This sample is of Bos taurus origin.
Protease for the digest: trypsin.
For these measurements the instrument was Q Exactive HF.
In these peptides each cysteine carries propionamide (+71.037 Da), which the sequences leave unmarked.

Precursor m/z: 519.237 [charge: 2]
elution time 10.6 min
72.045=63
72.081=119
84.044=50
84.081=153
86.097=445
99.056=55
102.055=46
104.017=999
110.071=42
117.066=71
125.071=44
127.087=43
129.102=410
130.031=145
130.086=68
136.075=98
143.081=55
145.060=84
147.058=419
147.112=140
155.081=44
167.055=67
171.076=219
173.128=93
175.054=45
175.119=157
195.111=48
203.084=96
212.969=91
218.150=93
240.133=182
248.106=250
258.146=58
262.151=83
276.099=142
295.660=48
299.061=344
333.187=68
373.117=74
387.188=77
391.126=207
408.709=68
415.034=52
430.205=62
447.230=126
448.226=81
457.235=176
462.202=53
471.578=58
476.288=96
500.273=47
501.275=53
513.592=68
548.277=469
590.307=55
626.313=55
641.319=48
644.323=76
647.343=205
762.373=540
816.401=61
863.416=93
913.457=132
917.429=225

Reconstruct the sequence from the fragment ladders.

The neutral mass of the precursor (m/z 519.237, 2+) is 1036.459 Da.

With water plus a proton (19.018) as the starting point, the y ladder from the C-terminus reads:
y1 175.119: +156.101 = R
y2 262.151: +87.032 = S
y3 333.187: +71.036 = A
y4 447.230: +114.043 = N
y5 548.277: +101.047 = T
y6 647.343: +99.066 = V
y7 762.373: +115.030 = D
y8 863.416: +101.043 = T
Mass difference, last y ion to MH+: 174.05 = C(+71.04)

b ladder, starting at 1.007 for a proton, read from the N-terminus:
b2 276.099: +275.092 = a gap that could be C(+71.04) + T, or M(+15.99) + Q
b3 391.126: +115.027 = D

The peptide CTDVTNASR is the match, with a theoretical mass of 1036.461 Da.

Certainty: 99%
Annotation:
72.081 → imm(V)
147.058 → a1
175.119 → y1
248.106 → a2
262.151 → y2
276.099 → b2
333.187 → y3
373.117 → b3-H2O
391.126 → b3
430.205 → y4-NH3
447.230 → y4
548.277 → y5
647.343 → y6
762.373 → y7
863.416 → y8